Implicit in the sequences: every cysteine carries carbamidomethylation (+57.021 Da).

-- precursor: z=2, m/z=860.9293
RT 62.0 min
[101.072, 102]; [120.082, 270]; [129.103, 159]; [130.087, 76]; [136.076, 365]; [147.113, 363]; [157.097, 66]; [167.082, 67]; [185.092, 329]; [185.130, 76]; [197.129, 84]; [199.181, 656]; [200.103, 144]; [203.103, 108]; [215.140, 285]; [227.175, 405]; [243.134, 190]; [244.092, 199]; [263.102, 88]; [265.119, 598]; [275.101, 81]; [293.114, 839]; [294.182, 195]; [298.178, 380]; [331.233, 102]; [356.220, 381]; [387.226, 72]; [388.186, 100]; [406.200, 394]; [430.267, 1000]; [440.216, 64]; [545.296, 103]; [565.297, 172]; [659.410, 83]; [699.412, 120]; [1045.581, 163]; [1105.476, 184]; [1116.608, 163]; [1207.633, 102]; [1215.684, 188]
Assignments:
* 101.072 = Q immonium
* 120.082 = F immonium
* 129.103 = y1-H2O
* 130.087 = y1-NH3
* 147.113 = y1
* 199.181 = a2
* 227.175 = b2
* 356.220 = b3
* 430.267 = y4
* 545.296 = y5
* 1105.476 = y10
Matches:
1. LIELFDMAQDDPSVK | 0.90
Intensity explained: 39% | Backbone bonds with an ion: 6 of 14 | Protein: Signal peptide peptidase SppA (sppA, S5ZZ90) | Position in protein: 352-366

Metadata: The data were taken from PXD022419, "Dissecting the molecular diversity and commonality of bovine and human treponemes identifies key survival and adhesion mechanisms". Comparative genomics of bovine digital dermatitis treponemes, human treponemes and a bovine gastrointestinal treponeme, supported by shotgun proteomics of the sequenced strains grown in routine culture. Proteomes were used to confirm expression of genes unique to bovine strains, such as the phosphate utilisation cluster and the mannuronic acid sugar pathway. The sample: organism: Treponema pedis; material: cell pellet. Digestion was done with trypsin. The measurements were made on Q Exactive.